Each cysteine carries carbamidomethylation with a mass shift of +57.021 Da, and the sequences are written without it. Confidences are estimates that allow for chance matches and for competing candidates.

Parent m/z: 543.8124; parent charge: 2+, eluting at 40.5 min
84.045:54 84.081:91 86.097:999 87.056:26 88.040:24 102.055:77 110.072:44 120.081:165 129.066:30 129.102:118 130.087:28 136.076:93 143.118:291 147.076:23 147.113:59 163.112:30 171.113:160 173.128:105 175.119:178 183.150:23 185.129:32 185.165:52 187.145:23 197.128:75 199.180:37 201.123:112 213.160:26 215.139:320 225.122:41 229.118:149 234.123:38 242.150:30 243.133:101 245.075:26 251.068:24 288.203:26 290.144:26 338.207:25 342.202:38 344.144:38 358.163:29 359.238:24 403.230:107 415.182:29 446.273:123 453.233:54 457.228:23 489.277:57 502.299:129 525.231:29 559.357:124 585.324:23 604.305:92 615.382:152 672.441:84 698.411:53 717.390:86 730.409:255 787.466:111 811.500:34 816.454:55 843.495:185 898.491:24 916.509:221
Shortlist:
1) AVEDLLSALR (0.99)
PTMs: none
Chemical formula: C47H83N13O16
Error: +2.0 ppm
Matched intensity: 52%
Bonds covered: 8 of 9
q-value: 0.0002
Precursor neutral mass: 1085.610 Da
Fragment assignments:
84.045 54 immonium E-H2O
84.081 91 ?
86.097 999 immonium L/I
87.056 26 ?
88.040 24 immonium D
102.055 77 immonium E
110.072 44 ?
120.081 165 ?
129.066 30 ?
129.102 118 ?
130.087 28 ?
136.076 93 ?
143.118 291 a2
147.076 23 ?
147.113 59 ?
163.112 30 ?
171.113 160 b2
173.128 105 internal LS-CO
175.119 178 y1
183.150 23 ?
185.129 32 internal AL
185.165 52 ?
187.145 23 ?
197.128 75 ?
199.180 37 ?
201.123 112 internal LS
213.160 26 ?
215.139 320 ?
225.122 41 ?
229.118 149 internal VE
234.123 38 ?
242.150 30 ?
243.133 101 ?
245.075 26 internal ED
251.068 24 ?
288.203 26 y2
290.144 26 ?
338.207 25 ?
342.202 38 internal DLL
344.144 38 internal VED
358.163 29 internal EDL
359.238 24 y3
403.230 107 ?
415.182 29 b4
446.273 123 y4
453.233 54 ?
457.228 23 internal VEDL
489.277 57 ?
502.299 129 ?
525.231 29 ?
559.357 124 y5
585.324 23 ?
604.305 92 ?
615.382 152 ?
672.441 84 y6
698.411 53 ?
717.390 86 ?
730.409 255 ?
787.466 111 y7
811.500 34 ?
816.454 55 ?
843.495 185 ?
898.491 24 y8-H2O
916.509 221 y8
Apparently also in the isolation window: LKDLDLIVLDNSLR (3+, m/z 542.98): y4 at 489.277 | b5 at 585.324 | y5 at 604.305 | b6 at 698.411 | y6 at 717.390 | y7 at 816.454

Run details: Sample: Pocillopora acuta. Pools of 10 larvae extracted with TFA and neutralised with Tris, reduced (TCEP), alkylated (chloroacetamide), trypsin-digested and C18-desalted. NanoLC on CSH C18 with a 45 min gradient, Q Exactive HF, positive ESI, Top20 DDA. Recorded for this sample: material: whole larvae (pool of 10); time: stage 4 settler. The peptides result from digestion with trypsin. Spectra were recorded on Q Exactive HF using HCD fragmentation.